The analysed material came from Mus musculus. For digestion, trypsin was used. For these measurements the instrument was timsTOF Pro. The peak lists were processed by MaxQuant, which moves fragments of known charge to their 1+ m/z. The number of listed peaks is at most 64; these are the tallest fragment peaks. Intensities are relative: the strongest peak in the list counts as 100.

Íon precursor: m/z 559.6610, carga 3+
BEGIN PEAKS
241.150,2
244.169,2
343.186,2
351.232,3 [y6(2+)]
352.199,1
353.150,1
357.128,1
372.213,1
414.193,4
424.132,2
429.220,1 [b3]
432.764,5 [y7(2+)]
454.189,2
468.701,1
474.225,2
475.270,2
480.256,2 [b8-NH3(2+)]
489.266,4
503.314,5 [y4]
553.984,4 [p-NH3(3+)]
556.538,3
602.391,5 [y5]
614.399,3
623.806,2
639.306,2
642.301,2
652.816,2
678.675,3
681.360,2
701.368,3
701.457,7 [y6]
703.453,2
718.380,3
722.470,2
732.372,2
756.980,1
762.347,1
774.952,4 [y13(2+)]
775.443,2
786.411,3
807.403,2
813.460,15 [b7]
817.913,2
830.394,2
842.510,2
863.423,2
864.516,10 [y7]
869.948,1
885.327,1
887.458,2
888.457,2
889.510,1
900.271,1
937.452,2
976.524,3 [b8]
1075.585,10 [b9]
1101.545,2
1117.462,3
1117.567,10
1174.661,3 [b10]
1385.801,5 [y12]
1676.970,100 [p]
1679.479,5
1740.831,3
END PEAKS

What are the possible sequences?
KYHISALYVVDLKK
Probability: 99%
Alternative assignments: none found

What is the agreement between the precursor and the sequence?
Theoretical m/z = 559.6627, thus error = -3.0 ppm.

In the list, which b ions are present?
b3, b7, b8, b9 and b10.